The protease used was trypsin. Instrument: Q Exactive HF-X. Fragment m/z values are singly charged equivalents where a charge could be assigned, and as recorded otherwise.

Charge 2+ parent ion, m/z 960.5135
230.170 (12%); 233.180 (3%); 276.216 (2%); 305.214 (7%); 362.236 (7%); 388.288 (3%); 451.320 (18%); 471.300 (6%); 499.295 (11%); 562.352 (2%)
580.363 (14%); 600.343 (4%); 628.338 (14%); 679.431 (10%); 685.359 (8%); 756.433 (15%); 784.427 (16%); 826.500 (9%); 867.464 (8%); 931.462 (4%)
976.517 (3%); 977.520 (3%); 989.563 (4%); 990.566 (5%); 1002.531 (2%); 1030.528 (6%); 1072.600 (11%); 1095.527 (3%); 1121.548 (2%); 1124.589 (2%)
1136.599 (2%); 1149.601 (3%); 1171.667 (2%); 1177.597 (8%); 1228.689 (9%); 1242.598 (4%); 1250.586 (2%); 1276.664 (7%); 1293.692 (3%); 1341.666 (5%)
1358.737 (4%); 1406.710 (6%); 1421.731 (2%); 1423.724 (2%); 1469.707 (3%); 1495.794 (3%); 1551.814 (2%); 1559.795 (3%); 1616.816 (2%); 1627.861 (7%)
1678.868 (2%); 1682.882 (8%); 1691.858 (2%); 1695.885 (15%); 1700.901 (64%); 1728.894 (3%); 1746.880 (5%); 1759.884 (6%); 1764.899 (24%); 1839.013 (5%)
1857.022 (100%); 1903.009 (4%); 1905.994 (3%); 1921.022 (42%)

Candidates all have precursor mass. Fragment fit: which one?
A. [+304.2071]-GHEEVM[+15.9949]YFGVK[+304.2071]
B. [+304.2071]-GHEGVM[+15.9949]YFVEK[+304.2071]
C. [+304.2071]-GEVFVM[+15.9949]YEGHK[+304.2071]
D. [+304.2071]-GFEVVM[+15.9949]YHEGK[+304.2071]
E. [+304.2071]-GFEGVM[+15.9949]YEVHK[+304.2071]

The peptide is [+304.2071]-GHEGVM[+15.9949]YFVEK[+304.2071] (B).

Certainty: 99%
Labelled peaks:
y1: 451.320
b5: 784.427
a5: 756.433
b3: 628.338
y2: 580.363
b2: 499.295
y6-CH4SO: 1072.600
y3: 679.431
y4: 826.500
y8-CH4SO: 1228.689
b8-CH4SO: 1177.597
b6-CH4SO: 867.464
b4: 685.359
b9-CH4SO: 1276.664
whole tag: 305.214
b1: 362.236
a2: 471.300
b7-CH4SO: 1030.528
y5 iso1: 990.566
b6: 931.462
y5: 989.563
a3: 600.343
b10: 1469.707
y6: 1136.599
y7-CH4SO: 1171.667
y2-H2O: 562.352
y9: 1421.731